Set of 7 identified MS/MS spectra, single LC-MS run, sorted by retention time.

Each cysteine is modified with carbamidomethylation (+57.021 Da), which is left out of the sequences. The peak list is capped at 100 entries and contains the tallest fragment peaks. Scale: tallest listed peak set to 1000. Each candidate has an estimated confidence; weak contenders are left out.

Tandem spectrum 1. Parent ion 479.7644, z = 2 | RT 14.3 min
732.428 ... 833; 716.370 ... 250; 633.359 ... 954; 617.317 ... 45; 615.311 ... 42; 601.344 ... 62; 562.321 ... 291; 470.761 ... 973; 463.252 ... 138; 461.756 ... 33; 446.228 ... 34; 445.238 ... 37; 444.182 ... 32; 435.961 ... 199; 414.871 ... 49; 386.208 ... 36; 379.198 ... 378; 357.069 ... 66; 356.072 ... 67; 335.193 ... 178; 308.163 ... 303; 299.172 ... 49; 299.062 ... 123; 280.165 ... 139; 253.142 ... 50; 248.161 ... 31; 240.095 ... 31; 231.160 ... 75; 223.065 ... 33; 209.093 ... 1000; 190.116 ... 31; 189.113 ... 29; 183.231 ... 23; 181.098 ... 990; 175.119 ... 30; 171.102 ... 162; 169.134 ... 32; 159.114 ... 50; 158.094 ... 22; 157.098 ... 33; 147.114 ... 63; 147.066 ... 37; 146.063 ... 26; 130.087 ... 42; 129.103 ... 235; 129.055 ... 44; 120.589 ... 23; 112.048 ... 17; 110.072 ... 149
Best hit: (ac)-SPVAVQSTK
Confidence: 0.99
Other contenders: nothing close
Fragment matches: 209.093 (b2-H2O), 470.761 (p-H2O++), 633.359 (y6), 732.428 (y7), 379.198 (b4-H2O), 308.163 (b3-H2O), 562.321 (y5), 129.103 (y1-H2O), 335.193 (y3), 463.252 (y4), 147.114 (y1), 299.172 (internal AVQ), 130.087 (y1-NH3), 445.238 (y4-H2O), 386.208 (internal AVQS), 446.228 (y4-NH3), 248.161 (y2)

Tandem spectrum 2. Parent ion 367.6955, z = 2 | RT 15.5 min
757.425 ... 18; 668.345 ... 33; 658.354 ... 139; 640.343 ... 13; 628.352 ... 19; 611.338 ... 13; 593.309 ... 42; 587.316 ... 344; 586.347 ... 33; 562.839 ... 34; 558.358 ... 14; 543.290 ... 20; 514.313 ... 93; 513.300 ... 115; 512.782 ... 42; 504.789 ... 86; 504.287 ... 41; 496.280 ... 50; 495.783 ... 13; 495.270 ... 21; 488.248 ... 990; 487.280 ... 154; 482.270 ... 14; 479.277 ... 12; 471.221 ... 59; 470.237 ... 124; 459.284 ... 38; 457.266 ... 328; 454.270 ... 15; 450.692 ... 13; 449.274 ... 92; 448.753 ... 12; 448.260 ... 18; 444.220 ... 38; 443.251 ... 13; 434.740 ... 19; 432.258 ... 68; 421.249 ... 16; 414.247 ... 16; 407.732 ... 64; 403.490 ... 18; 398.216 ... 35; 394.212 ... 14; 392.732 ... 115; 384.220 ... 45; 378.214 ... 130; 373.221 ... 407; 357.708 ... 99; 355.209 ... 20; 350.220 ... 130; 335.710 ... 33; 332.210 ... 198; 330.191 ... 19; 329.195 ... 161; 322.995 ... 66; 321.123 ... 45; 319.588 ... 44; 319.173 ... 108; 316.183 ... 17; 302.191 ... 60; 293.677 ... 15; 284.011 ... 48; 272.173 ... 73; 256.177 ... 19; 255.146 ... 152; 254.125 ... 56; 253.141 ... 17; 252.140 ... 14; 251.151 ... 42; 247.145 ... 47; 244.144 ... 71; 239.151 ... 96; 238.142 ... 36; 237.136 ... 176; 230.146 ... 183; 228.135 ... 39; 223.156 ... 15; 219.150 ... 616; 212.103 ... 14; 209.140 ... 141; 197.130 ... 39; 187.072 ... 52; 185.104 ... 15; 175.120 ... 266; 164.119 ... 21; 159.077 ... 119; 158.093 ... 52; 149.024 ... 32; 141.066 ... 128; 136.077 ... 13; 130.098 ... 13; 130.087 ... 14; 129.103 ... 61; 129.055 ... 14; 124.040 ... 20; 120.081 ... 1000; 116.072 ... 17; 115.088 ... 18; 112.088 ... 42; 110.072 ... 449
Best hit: FVDTPR
Confidence: 0.99
Other contenders: nothing close
Fragment matches: 120.081 (imm(F)), 488.248 (y4), 219.150 (a2), 373.221 (y3), 587.316 (y5), 175.120 (y1), 255.146 (y2-NH3), 470.237 (y4-H2O), 272.173 (y2), 471.221 (y4-NH3), 158.093 (y1-NH3), 247.145 (b2), 112.088 (imm(R-NH3)), 355.209 (y3-H2O)

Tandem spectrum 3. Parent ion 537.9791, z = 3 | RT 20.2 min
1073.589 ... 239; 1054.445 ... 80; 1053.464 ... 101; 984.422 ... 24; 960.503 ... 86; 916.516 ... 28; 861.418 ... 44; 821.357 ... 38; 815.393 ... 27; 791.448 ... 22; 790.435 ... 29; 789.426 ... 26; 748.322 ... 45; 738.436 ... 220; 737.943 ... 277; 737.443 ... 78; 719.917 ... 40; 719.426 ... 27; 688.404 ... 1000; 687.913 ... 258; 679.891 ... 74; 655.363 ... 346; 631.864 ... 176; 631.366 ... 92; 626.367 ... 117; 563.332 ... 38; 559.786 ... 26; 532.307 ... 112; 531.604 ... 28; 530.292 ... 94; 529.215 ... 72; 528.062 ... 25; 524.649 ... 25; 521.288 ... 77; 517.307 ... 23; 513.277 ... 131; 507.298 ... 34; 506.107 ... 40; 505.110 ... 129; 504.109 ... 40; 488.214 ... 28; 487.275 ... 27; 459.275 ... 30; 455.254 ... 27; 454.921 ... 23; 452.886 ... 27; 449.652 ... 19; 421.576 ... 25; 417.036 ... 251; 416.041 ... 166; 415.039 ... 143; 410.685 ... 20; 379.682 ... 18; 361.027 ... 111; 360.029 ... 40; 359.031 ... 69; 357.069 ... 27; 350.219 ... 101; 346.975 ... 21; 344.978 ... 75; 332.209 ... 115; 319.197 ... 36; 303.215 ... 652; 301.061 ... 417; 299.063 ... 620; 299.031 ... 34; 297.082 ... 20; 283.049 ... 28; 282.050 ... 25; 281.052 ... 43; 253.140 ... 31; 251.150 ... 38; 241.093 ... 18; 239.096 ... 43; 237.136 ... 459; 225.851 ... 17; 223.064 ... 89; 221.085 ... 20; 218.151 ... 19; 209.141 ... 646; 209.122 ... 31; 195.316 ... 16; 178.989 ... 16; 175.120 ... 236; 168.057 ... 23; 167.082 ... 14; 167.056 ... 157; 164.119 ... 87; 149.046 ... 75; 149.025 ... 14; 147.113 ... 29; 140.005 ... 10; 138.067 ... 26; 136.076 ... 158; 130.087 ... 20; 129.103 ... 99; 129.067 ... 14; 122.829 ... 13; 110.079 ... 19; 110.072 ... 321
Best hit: HVLHVQLNRPN(deam)KR
Confidence: 0.95
Other contenders: nothing close
Fragment matches: 688.404 (y11++), 303.215 (y2), 209.141 (a2), 237.136 (b2), 655.363 (b11++), 110.072 (imm(H)), 737.943 (y12++), 175.120 (y1), 631.864 (y10++), 332.209 (b3-H2O), 532.307 (p-NH3+++), 350.219 (b3), 679.891 (y11-NH3++), 251.150 (internal LH), 563.332 (y9++), 459.275 (y11+++), 487.275 (b4), 421.576 (y10+++)

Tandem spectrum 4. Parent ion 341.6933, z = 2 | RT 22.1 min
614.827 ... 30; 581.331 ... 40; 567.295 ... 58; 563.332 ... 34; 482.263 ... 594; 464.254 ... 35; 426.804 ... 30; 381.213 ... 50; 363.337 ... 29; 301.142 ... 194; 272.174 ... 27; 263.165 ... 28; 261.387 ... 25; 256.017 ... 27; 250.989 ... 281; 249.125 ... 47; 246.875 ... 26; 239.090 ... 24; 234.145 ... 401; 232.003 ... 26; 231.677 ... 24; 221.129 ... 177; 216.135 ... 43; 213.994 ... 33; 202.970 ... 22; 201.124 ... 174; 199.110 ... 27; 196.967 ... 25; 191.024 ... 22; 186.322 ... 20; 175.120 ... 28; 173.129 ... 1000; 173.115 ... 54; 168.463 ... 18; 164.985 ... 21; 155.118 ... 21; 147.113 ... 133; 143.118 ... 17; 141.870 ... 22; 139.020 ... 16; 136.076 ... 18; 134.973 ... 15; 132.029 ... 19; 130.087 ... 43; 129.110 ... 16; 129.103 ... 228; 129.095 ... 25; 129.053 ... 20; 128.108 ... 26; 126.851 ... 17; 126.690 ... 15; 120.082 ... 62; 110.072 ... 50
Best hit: TVTFSK
Confidence: 0.99
Other contenders: nothing close
Fragment matches: 173.129 (a2), 482.263 (y4), 234.145 (y2), 129.103 (y1-H2O), 221.129 (internal TF-CO), 201.124 (b2), 147.113 (y1), 120.082 (imm(F)), 381.213 (y3), 249.125 (internal TF), 130.087 (y1-NH3), 216.135 (y2-H2O), 581.331 (y5), 464.254 (y4-H2O)

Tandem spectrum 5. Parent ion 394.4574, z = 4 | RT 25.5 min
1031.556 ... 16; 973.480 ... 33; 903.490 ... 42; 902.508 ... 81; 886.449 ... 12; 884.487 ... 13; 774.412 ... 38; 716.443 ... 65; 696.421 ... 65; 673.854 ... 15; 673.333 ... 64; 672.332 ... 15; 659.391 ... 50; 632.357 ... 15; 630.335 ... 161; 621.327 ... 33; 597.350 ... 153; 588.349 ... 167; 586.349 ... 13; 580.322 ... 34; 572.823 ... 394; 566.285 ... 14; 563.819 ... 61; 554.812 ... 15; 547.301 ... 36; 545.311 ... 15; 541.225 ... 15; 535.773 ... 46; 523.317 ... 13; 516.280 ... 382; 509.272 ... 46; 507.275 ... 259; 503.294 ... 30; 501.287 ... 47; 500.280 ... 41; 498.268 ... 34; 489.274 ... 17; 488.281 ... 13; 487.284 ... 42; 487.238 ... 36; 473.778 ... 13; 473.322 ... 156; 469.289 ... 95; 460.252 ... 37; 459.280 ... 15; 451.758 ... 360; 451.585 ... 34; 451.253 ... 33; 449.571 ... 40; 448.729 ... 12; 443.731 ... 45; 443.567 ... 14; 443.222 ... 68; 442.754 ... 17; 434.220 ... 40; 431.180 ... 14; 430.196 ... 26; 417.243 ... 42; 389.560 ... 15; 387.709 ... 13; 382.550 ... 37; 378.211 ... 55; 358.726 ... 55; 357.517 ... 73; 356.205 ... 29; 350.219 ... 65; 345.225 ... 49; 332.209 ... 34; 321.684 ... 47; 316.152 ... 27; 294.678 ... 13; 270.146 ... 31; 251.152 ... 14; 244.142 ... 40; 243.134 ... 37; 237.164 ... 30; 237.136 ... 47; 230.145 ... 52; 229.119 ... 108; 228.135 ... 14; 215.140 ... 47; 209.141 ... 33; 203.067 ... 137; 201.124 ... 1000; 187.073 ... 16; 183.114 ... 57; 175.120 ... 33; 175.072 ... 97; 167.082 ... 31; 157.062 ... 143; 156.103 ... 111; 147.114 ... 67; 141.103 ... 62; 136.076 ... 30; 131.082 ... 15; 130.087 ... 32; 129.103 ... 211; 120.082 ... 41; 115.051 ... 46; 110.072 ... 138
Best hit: DISDIEGEKDGIRK
Confidence: 0.99
Other contenders: nothing close
Fragment matches: 201.124 (a2), 572.823 (y10++), 516.280 (y9++), 451.758 (y8++), 507.275 (y9-H2O++), 129.103 (y1-H2O), 588.349 (y5), 630.335 (y11++), 473.322 (y4), 203.067 (internal SD), 229.119 (b2), 175.072 (internal SD-CO), 902.508 (y8), 147.114 (y1), 716.443 (y6), 563.819 (y10-H2O++), 358.726 (y6++), 215.140 (internal IE-CO), 449.571 (y12+++), 243.134 (internal IE), 621.327 (y11-H2O++), 130.087 (y1-NH3), 237.164 (y4++), 316.152 (b3), 430.196 (internal GEKD), 442.754 (y8-H2O++), 1031.556 (y9), 187.073 (internal EG), 673.854 (y12++), 431.180 (b4), 294.678 (y5++)

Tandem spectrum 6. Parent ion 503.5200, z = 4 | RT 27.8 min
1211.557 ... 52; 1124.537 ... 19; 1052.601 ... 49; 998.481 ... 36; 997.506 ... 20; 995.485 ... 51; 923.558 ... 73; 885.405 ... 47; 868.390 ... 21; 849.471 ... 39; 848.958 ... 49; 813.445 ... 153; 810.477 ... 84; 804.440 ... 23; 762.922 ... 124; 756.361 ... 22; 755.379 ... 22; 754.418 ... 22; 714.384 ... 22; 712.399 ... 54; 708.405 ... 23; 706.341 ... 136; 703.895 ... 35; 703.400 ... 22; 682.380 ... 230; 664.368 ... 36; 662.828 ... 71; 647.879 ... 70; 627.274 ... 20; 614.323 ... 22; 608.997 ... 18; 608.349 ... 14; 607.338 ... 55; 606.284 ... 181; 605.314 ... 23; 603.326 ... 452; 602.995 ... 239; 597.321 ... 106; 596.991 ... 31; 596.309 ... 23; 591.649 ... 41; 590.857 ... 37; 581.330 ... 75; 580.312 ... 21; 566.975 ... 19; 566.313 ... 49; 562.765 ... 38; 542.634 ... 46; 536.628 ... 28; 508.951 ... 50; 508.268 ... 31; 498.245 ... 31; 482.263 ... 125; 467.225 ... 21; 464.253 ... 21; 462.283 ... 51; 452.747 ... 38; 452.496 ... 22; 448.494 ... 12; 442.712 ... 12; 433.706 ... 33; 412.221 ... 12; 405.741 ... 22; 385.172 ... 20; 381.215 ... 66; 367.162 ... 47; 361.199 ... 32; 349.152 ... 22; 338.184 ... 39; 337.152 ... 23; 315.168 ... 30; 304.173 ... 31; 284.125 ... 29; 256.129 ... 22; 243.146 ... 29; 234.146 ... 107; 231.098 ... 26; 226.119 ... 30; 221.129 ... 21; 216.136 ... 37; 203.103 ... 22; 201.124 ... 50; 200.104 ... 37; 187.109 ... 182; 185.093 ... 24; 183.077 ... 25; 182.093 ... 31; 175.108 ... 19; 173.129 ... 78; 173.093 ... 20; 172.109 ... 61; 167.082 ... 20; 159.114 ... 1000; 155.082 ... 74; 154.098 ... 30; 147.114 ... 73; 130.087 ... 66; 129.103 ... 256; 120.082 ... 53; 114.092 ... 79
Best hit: SVQATTENKELKTVTFSK
Confidence: 0.90
Other contenders: nothing close
Fragment matches: 159.114 (a2), 129.103 (y1-H2O), 682.380 (y6), 187.109 (b2), 813.445 (y14++), 482.263 (y4), 762.922 (y13++), 234.146 (y2), 810.477 (y7), 173.129 (internal TV-CO), 581.330 (y5), 155.082 (internal AT-H2O), 147.114 (y1), 923.558 (y8), 647.879 (y11++), 381.215 (y3), 130.087 (y1-NH3), 172.109 (internal QA-CO), 712.399 (y12++), 120.082 (imm(F)), 462.283 (y8++), 508.951 (y13+++), 201.124 (internal TV), 1052.601 (y9), 566.313 (y15+++), 848.958 (y15++), 542.634 (y14+++), 216.136 (y2-H2O), 590.857 (y10++), 200.104 (internal QA), 664.368 (y6-H2O), 315.168 (b3), 243.146 (internal NK), 231.098 (internal TE), 185.093 (internal TT-H2O), 804.440 (y14-H2O++), 405.741 (y7++), 203.103 (internal TT), 464.253 (y4-H2O), 173.093 (internal AT), 175.108 (internal TT-CO), 608.997 (y16+++)

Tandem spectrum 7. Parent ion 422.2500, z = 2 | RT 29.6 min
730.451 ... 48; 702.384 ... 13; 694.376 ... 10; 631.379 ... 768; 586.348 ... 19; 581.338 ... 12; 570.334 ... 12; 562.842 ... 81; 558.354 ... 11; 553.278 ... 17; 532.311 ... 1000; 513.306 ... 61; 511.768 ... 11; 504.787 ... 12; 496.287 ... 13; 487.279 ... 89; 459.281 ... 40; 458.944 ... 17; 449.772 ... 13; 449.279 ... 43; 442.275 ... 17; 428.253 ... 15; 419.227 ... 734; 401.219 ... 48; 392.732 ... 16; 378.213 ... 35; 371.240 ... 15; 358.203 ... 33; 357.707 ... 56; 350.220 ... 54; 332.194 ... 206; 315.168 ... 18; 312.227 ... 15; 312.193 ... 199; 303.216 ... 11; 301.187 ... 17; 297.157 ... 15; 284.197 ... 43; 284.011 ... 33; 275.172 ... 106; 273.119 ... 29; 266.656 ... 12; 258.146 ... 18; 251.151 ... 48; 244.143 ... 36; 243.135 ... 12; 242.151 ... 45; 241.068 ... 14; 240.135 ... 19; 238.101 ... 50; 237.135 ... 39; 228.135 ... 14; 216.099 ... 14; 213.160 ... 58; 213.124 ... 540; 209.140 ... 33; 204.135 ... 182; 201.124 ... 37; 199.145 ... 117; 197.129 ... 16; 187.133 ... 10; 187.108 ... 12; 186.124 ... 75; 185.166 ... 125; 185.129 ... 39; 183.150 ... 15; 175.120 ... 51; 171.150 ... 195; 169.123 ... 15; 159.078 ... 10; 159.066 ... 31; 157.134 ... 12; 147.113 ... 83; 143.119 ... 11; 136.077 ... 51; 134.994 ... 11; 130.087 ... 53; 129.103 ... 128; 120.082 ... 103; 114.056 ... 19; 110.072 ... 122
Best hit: (ac)-AVVISGAGK
Confidence: 0.99
Other contenders: nothing close
Fragment matches: 532.311 (y6), 631.379 (y7), 419.227 (y5), 213.124 (b2), 332.194 (y4), 312.193 (b3), 171.150 (internal VV-CO), 204.135 (y2), 129.103 (y1-H2O), 185.166 (internal VI-CO), 199.145 (internal VV), 275.172 (y3), 147.113 (y1), 186.124 (y2-H2O), 213.160 (internal VI), 130.087 (y1-NH3), 730.451 (y8), 401.219 (y5-H2O), 284.197 (a3), 185.129 (a2), 201.124 (internal IS), 273.119 (internal SGAG), 114.056 (b1), 315.168 (y4-NH3), 258.146 (y3-NH3), 312.227 (internal VVI), 216.099 (internal SGA), 187.108 (y2-NH3), 266.656 (y6++)

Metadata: Taxon: Homo sapiens. The protease here was trypsin. Ion dissociation was performed by HCD.